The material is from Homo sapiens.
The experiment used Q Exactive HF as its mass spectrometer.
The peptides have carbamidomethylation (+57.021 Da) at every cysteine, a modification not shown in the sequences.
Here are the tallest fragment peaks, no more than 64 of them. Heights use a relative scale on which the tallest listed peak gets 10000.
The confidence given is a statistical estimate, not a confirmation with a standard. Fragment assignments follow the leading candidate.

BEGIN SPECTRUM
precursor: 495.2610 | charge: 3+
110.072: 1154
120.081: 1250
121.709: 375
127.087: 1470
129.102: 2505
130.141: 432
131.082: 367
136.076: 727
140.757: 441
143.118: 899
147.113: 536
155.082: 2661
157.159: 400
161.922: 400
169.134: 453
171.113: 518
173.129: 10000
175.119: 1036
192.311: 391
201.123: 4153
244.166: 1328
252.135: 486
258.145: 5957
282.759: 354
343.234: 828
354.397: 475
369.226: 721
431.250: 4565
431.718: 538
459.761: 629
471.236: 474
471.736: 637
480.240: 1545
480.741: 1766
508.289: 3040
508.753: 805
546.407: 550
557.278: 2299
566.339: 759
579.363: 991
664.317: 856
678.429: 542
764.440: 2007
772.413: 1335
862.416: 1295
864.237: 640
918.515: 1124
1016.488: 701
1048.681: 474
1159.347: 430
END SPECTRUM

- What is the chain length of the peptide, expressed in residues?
  Length: 14 residues.

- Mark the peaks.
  {"147.113": "y1 +K", "244.166": "y2 +P", "664.317": "y5 +PRS[Phospho]", "862.416": "y7 +PT", "431.718": "y7^2", "480.240": "y8^2 +P", "1016.488": "y9 +G", "508.753": "y9^2", "557.278": "y10^2 +P", "201.123": "b2 +SL", "258.145": "b3 +G", "129.102": "y1-18", "566.339": "y5-98", "764.440": "y7-98", "431.250": "y8-98^2", "471.236": "y8-18^2", "918.515": "y9-98", "459.761": "y9-98^2", "508.289": "y10-98^2", "173.129": "a2", "127.087": "int. PG-28", "143.118": "int. LG-28", "155.082": "int. PG", "171.113": "int. LG", "252.135": "int. PGP", "480.741": "y8^2 M+1"}

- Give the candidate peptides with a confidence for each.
  1. SLGLPGPPTPRS[Phospho]PK: high, 98%